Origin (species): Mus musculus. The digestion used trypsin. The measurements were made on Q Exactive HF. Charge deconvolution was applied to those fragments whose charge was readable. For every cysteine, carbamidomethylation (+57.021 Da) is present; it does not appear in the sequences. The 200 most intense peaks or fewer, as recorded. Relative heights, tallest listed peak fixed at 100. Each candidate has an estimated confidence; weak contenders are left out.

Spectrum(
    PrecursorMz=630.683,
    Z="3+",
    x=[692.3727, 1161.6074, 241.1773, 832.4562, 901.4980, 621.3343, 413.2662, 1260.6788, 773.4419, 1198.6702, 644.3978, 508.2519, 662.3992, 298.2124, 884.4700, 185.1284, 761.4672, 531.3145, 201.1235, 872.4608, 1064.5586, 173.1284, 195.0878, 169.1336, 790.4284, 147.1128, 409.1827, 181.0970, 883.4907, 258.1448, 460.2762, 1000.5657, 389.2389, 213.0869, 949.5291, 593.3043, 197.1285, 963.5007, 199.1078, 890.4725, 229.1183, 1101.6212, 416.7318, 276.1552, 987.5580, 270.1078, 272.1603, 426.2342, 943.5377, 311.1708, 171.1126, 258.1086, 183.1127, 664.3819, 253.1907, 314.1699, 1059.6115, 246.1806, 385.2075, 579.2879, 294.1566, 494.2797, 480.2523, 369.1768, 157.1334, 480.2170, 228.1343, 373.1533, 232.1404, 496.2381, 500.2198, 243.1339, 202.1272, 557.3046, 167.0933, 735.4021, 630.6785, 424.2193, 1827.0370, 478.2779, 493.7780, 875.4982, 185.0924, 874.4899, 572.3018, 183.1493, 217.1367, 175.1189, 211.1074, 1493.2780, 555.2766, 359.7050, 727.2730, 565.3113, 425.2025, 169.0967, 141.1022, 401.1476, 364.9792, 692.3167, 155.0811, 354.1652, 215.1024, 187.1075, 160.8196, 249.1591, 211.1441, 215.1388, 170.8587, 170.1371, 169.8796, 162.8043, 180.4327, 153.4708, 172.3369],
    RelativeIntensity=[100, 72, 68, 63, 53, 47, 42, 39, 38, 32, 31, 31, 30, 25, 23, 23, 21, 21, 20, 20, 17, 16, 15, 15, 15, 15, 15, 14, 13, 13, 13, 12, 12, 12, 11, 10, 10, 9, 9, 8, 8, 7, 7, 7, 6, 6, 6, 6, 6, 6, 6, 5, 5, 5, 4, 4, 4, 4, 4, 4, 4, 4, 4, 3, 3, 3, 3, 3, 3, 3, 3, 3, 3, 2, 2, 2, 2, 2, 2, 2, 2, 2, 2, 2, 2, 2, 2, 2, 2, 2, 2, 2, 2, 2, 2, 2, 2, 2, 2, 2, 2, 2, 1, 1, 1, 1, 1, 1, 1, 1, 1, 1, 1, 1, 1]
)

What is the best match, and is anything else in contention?
GHVDVLAPTVQELAALEK
Posterior probability: 99%

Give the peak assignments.
141.1022: AP-CO internal | 147.1128: y1 | 157.1334: LA-CO internal | 167.0933: a2 | 169.0967: AP internal | 171.1126: PT-CO internal | 173.1284: TV-CO internal | 181.0970: PT-H2O internal | 183.1127: TV-H2O internal | 185.1284: LA internal | 187.1075: VD-CO internal | 195.0878: b2 | 199.1078: PT internal | 201.1235: TV internal | 202.1272: TV internal isotope | 215.1024: VD internal | 215.1388: EL-CO internal | 228.1343: VQ internal | 243.1339: EL internal | 258.1086: QE internal | 258.1448: y2-H2O | 276.1552: y2 | 294.1566: b3 | 311.1708: b6++ | 314.1699: VDV internal | 385.2075: ELAA internal | 389.2389: y3 | 409.1827: b4 | 426.2342: PTVQ internal | 460.2762: y4 | 508.2519: b5 | 531.3145: y5 | 555.2766: PTVQE internal | 621.3343: b6 | 630.6785: precursor+++ | 644.3978: y6 | 664.3819: a7 | 692.3727: b7 | 773.4419: y7 | 790.4284: y15-NH3++ | 872.4608: b17++ | 883.4907: y8-H2O | 884.4700: y8-NH3 | 890.4725: b9 | 901.4980: y8 | 1000.5657: y9 | 1101.6212: y10 | 1198.6702: y11

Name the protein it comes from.
ATP-dependent RNA helicase DDX1 (Ddx1, Q91VR5), residues 703 to 720.